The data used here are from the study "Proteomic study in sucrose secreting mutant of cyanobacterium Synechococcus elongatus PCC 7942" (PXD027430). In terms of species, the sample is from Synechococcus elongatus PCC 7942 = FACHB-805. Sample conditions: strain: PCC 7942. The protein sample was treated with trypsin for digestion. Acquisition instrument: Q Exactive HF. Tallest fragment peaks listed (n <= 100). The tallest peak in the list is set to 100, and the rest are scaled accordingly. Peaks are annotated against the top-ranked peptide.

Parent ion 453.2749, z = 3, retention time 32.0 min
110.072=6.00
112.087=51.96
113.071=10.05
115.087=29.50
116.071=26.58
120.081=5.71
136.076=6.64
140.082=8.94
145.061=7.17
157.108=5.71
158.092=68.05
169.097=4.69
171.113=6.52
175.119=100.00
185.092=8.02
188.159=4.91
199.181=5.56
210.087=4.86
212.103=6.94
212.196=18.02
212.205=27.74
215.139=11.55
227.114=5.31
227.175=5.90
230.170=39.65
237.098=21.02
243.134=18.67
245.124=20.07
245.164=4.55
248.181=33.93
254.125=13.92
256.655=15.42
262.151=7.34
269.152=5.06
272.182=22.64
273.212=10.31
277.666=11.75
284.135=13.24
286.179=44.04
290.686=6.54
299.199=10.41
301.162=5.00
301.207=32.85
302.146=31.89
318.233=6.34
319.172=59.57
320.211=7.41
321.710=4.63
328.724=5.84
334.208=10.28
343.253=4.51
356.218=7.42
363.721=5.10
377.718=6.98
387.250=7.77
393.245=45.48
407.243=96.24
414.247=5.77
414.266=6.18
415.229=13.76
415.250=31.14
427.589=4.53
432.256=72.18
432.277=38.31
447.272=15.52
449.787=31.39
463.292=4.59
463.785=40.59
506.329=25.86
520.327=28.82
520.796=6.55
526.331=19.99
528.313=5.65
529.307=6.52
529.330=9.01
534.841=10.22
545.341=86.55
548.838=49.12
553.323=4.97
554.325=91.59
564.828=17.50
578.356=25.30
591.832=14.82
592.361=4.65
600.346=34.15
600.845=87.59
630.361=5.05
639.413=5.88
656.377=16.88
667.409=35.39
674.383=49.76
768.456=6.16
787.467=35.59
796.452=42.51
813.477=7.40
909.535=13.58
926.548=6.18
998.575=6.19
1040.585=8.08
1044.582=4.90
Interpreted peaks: 112.087 = imm. R-NH3; 145.061 = GS internal; 157.108 = y1-H2O+; 158.092 = y1-NH3+; 171.113 = LG internal; 175.119 = y1+; 199.181 = LL-CO internal; 215.139 = LE-CO internal; 227.175 = LL internal; 230.170 = intact tag; 243.134 = LE internal; 245.124 = y2-NH3+; 262.151 = y2+; 273.212 = a1+; 277.666 = b3-NH3++; 286.179 = b3++; 301.162 = y3-H2O+; 301.207 = b1+; 302.146 = y3-NH3+; 319.172 = y3+; 334.208 = b4-NH3++; 356.218 = LEL internal; 407.243 = b5++; 414.247 = y4-H2O+; 415.229 = y4-NH3+; 415.250 = b2+; 432.256 = y4+; 447.272 = prec-H2O+++; 463.785 = b6++; 520.327 = b7++; 520.796 = y9-NH3++; 528.313 = y5-NH3+; 529.307 = y9++; 545.341 = y5+; 548.838 = b8++; 554.325 = b3-NH3+; 656.377 = y6-H2O+; 667.409 = b4-NH3+; 674.383 = y6+; 787.467 = y7+; 796.452 = b5-NH3+; 813.477 = b5+; 909.535 = b6-NH3+; 1040.585 = y9-NH3+
Sequence: (tmt)-ANRLELLGSR
Certainty: 99%
Mods: a TMT 6/10/11-plex tag on the N-terminus
Molecular formula: C55[13C]4H105N18[15N]O17
Precursor error: -0.9 ppm